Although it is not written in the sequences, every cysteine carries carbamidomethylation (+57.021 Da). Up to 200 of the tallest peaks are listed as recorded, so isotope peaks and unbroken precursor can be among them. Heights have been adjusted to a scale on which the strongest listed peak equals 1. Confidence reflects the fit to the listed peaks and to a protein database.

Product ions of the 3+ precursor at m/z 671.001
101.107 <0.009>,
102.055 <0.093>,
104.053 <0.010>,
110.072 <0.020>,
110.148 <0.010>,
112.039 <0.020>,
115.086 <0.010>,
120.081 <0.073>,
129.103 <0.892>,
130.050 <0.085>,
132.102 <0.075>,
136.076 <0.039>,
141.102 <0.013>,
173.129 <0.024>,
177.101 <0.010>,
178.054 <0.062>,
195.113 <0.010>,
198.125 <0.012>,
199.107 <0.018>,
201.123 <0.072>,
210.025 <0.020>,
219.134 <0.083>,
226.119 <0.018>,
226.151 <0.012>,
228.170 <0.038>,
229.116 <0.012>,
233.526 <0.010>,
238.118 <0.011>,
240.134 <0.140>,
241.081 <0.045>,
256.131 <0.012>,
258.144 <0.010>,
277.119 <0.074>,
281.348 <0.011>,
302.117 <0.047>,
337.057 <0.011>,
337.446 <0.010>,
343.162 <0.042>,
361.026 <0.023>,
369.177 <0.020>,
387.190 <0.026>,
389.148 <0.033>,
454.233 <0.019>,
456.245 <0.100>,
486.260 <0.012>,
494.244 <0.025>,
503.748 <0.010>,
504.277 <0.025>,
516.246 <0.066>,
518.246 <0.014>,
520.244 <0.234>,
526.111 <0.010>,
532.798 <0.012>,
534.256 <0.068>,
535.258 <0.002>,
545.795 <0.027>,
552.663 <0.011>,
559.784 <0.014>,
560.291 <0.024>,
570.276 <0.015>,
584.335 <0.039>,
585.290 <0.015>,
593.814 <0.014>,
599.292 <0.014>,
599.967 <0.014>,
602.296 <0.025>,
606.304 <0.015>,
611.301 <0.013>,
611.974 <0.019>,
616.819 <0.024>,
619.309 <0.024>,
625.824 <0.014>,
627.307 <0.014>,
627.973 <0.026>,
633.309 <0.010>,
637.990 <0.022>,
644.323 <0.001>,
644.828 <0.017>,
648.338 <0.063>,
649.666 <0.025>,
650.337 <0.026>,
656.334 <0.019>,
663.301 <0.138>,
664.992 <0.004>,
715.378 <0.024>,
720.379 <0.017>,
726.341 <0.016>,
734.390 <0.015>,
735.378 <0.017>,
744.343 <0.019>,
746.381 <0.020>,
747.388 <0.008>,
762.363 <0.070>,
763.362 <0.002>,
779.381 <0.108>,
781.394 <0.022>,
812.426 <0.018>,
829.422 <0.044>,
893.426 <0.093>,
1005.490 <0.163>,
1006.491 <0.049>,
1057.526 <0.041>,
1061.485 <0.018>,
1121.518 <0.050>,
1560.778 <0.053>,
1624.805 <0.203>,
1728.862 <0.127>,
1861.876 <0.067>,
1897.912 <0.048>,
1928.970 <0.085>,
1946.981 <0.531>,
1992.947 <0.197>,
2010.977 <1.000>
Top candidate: [+42.0106]-SEKFEVKDLNMKPGM[+15.9949]SL, probability 0.75; [+42.0106]-SEKFEVKDLNMKP[+15.9949]GMSL, probability 0.25
Protein match: Galectin-2 (Lgals2, Q9CQW5) | Protein positions: 2-18 | Taxon: Mus musculus | Precursor neutral mass: 2009.981 Da
Peak identities (top candidate):
101.107,imm K
102.055,a1+
104.053,imm M
120.081,imm F
130.050,b1+
132.102,y1+
201.123,y2-H2O+
219.134,y2+
241.081,b2-H2O+
302.117,PGM[+15.9949] internal
343.162,DLN internal
369.177,b3-H2O+
387.190,b3+
389.148,PGM[+15.9949]S internal
456.245,y5-CH4SO+
494.244,b8-H2O++
516.246,b4-H2O+
520.244,y5+
534.256,b4+
535.258,b4+ M+1
559.784,b9++
616.819,b10++
648.338,y6+
649.666,precursor-CH4SO+++
663.301,b5+
664.992,precursor-H2O+++
715.378,y7-CH4SO+
746.381,b12++
762.363,b6+
763.362,b6+ M+1
779.381,y7+
829.422,y8-CH4SO+
893.426,y8+
1005.490,b8+
1006.491,b8+ M+1
1624.805,y14+
1728.862,b15-CH4SO+
1861.876,b16-H2O+

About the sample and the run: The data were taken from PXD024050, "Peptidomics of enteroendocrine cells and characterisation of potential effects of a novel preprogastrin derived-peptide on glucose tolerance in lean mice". Sample from Mus musculus. These are peptides measured without any protease digest. The mass spectrometer used for acquisition was Q Exactive.